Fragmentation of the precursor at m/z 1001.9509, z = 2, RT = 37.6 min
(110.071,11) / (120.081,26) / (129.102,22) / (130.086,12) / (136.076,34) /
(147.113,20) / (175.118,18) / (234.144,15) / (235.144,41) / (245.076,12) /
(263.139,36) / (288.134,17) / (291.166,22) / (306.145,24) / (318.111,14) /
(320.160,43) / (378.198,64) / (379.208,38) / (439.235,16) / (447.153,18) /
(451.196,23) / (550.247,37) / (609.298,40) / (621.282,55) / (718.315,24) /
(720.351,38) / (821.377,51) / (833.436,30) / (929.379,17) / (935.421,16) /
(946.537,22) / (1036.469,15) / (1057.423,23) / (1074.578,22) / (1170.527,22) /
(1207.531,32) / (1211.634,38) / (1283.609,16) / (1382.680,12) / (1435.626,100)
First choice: VYGFTPMGNTNPDTEGFR
Assignment confidence: 99%
Calculated mass: 2001.8891 Da | Matched intensity: 49% | Backbone bonds with an ion: 10 of 17 | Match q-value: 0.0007 | From protein: UDP-glucose:glycoprotein glucosyltransferase (PCOR1329_LOCUS4790, A0ABN9PT28) | Location: 1494-1511 | Precursor neutral mass: 2001.887 Da | Order taken from the database: V1-Y2, F4-T5, P6-M7, G8-N9, P12-D13, T14-E15, G16-F17
Matched peaks: 120.081 (imm. F) | 136.076 (imm. Y) | 175.118 (y1) | 235.144 (a2) | 263.139 (b2) | 288.134 (int. GFT-H2O) | 306.145 (int. GFT) | 320.160 (b3) | 379.208 (y3) | 609.298 (y5) | 718.315 (y13++) | 821.377 (y7) | 935.421 (y8) | 1036.469 (y9) | 1207.531 (y11) | 1435.626 (y13)

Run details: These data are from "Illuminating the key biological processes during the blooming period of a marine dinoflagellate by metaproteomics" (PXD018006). Taxon: Prorocentrum donghaiense. Recorded for this sample: material: cells (field phytoplankton); setting: coastal sea, dinoflagellate bloom area; extract: tryptic peptides, high-pH reversed-phase fraction. The protein sample was treated with trypsin for digestion. Peptides were fragmented with HCD and the spectra were recorded on Q Exactive HF.